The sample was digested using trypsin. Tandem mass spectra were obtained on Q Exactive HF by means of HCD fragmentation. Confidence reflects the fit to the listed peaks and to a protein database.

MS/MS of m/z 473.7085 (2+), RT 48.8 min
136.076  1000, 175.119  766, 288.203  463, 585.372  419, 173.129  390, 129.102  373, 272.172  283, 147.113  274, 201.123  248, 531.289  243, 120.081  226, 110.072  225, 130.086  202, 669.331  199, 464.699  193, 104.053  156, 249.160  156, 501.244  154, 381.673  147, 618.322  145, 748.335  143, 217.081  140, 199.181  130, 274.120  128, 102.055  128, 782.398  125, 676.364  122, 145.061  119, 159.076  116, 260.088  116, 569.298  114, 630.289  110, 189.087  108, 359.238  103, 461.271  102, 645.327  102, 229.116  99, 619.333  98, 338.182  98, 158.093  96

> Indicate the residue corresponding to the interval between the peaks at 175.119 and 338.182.
The two peaks differ by 163.063; this matches tyrosine (Y), residue mass 163.063.

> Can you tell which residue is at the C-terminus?
R, arginine.

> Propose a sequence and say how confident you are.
{"QGMEYYR": "98%"}

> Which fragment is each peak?
imm Y 136.076
y1 175.119
precursor-H2O(2+) 464.699
imm M 104.053
y3 501.244
imm E 102.055
y4 630.289
y2 338.182
a2 158.093

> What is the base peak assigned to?
mz=136.076; ion=imm Y; description=the immonium ion of tyrosine